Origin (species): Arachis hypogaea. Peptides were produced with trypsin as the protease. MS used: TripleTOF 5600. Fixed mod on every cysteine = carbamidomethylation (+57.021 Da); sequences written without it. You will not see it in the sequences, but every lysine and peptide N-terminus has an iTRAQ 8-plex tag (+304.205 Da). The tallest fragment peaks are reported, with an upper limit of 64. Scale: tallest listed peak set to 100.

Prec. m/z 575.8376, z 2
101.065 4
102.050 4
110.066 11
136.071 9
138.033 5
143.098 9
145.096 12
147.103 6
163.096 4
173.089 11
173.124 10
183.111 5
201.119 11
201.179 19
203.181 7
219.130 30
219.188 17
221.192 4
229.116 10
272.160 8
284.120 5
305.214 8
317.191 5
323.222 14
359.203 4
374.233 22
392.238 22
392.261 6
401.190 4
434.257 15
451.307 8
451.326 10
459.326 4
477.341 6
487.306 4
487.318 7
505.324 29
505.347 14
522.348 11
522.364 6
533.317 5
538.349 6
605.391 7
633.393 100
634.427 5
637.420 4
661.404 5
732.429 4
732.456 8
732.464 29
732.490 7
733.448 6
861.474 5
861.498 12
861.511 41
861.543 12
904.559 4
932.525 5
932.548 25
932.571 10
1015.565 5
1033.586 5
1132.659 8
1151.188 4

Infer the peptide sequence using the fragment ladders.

Precursor m/z 575.8376, charge 2+, neutral mass 1149.661 Da.

From a start of one proton (1.007), the b ions read from the N-terminal end:
b1 392.238: +391.231 = S with the terminal +304.21
b2 505.324: +113.086 = L/I
b3 633.393: +128.069 = Q
b4 732.456: +99.063 = V
b5 861.498: +129.042 = E
b6 932.525: +71.027 = A
b7 1033.586: +101.061 = T
Subtracting water and the last b ion from MH+: 99.07 = V

The assignment is SLQVEATV, and calculation gives its mass as 1149.655 Da. The masses do not tell L from I, so that choice is not read from the ladders.

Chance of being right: 0.99
Annotated peaks:
633.393	b3
219.130	y2
505.324	b2
392.238	b1
861.498	b5
305.214	cleaved tag
732.456	b4
272.160	y3-H2O
487.318	b2-H2O
605.391	a3
477.341	a2
932.525	b6
1015.565	b7-H2O
1033.586	b7